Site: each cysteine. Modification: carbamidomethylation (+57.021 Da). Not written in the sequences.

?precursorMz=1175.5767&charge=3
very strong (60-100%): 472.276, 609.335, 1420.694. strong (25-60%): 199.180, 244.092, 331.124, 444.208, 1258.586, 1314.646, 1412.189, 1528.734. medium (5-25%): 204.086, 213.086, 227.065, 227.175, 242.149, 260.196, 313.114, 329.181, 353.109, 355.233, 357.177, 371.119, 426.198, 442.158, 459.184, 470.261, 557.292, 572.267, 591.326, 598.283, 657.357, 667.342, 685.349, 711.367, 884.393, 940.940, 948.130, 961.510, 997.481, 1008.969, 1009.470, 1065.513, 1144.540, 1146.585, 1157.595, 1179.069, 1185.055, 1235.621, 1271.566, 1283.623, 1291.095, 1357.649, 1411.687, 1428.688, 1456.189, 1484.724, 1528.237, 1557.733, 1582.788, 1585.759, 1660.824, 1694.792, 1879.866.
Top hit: LLQDSGAPDGTLNIIHGQHEAVNFICDHPDIK, very strong, 99%
Molecular formula: C153H238N44O50S | Precursor error: -2.0 ppm | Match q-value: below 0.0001 | Species: Homo sapiens | Precursor neutral mass: 3523.708 Da | Order not fixed by the main ion series: G6-A7, P8-D9, G10-T11, N13-I14, G17-Q18, C26-D27, P29-D30, I31-K32
Matched peaks: 1420.69 y25 2+, 472.28 y4, 609.34 y5, 199.18 a2, 1412.19 y25-NH3 2+, 331.12 internal-QDS, 244.09 internal-QD, 1314.65 y23 2+, 1258.59 y10, 1528.73 y28 2+ isotope, 444.21 internal-LQDS, 227.18 b2, 591.33 y5-H2O, 260.20 y2, 1879.87 y16, 1428.69 y12, 884.39 y7, 1484.72 y27 2+, 1009.47 y17 2+ isotope, 1357.65 y11, 355.23 b3, 557.29 b5, 357.18 internal-LQD, 1144.54 y9, 242.15 internal-LQ, 685.35 b7, 997.48 y8, 1585.76 y29 2+, 1065.51 y18 2+, 598.28 internal-PDGTLN, 1694.79 y14, 1008.97 y17 2+, 1557.73 y13, 1528.24 y28 2+, 1179.07 y20 2+, 313.11 internal-QDS-H2O, 1235.62 y21 2+, 213.09 internal-PD, 470.26 b4, 657.36 a7, 667.34 b7-H2O, 329.18 internal-TLN

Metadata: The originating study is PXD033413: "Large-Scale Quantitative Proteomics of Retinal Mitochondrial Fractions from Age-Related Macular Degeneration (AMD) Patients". Sample organism: Homo sapiens. Sample conditions: material: retinal pigment epithelium, organelle-enriched fraction; clinical group: early AMD (Minnesota Grading System stage 2). Proteolysis was carried out with trypsin. Note that the instrument was Orbitrap Fusion Lumos.